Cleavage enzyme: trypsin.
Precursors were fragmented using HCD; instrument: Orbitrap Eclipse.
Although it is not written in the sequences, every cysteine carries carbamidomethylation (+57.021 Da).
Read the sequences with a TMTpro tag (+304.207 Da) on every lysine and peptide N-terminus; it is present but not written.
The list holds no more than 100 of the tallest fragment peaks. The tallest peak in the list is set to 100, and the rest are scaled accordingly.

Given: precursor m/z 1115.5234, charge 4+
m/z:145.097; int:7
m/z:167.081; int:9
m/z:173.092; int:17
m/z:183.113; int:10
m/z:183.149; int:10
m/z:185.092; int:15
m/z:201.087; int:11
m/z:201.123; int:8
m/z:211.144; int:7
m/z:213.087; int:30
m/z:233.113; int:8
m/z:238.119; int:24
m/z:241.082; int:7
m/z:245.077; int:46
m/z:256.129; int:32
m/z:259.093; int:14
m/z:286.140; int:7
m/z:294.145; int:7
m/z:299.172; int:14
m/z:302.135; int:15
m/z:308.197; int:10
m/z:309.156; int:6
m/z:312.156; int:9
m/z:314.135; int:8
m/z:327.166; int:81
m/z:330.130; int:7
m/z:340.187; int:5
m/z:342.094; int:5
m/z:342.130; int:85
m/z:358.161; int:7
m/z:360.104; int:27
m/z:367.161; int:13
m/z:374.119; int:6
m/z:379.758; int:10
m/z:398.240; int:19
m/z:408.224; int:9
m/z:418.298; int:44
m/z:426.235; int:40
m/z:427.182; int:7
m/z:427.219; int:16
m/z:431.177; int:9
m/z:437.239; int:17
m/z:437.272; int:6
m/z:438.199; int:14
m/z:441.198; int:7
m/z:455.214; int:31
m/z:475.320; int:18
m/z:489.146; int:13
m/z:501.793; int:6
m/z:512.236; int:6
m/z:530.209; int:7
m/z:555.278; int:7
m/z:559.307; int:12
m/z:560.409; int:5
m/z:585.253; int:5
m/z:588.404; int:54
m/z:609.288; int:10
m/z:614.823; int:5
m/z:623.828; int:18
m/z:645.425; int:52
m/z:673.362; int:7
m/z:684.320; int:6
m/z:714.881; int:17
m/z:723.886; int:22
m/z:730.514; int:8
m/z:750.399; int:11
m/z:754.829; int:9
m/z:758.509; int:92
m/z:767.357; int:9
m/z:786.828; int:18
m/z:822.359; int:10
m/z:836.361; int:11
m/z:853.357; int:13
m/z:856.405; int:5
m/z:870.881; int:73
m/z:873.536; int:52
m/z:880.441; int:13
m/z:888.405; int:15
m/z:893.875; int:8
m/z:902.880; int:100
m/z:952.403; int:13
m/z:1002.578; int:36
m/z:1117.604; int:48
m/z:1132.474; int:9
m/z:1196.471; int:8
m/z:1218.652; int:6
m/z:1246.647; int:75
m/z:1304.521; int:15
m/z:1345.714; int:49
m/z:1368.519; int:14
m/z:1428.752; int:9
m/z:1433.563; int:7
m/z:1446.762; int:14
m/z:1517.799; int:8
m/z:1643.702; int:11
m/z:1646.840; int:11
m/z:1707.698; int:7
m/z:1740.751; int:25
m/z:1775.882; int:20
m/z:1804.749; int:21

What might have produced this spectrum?
#1 LGLGIDEDEVTAEEPSAAVPDEIPPLEGDEDASRM[Oxidation]EEVD	almost certain, 99%

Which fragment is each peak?
m/z 233.113: y2
m/z 238.119: int PSA-H2O
m/z 256.129: int PSA
m/z 286.140: int GID
m/z 302.135: int TAE
m/z 308.197: int IPP
m/z 312.156: int VPD
m/z 314.135: int EPS
m/z 327.166: int PSAA
m/z 330.130: int AEE
m/z 340.187: int EIP
m/z 342.094: int DED-H2O
m/z 342.130: int PDE
m/z 358.161: int IDE
m/z 360.104: int DED
m/z 374.119: int EDE
m/z 418.298: b1
m/z 426.235: int PSAAV
m/z 427.182: int AEEP
m/z 431.177: int TAEE
m/z 437.239: int EIPP
m/z 441.198: int VPDE
m/z 455.214: int PDEI
m/z 475.320: b2
m/z 489.146: int DEDE
m/z 512.236: int PLEGD
m/z 560.409: a3
m/z 588.404: b3
m/z 609.288: int PPLEGD
m/z 645.425: b4
m/z 730.514: a5
m/z 758.509: b5
m/z 870.881: y16-CH4SO 2+
m/z 873.536: b6
m/z 888.405: y8-CH4SO
m/z 893.875: y16-H2O 2+
m/z 902.880: y16 2+
m/z 952.403: y8
m/z 1002.578: b7
m/z 1117.604: b8
m/z 1132.474: y10-CH4SO
m/z 1196.471: y10
m/z 1218.652: a9
m/z 1246.647: b9
m/z 1304.521: y12-CH4SO
m/z 1345.714: b10
m/z 1368.519: y12
m/z 1428.752: b11-H2O
m/z 1433.563: y13-CH4SO
m/z 1446.762: b11
m/z 1517.799: b12
m/z 1643.702: y15-CH4SO
m/z 1646.840: b13
m/z 1707.698: y15
m/z 1740.751: y16-CH4SO
m/z 1775.882: b14
m/z 1804.749: y16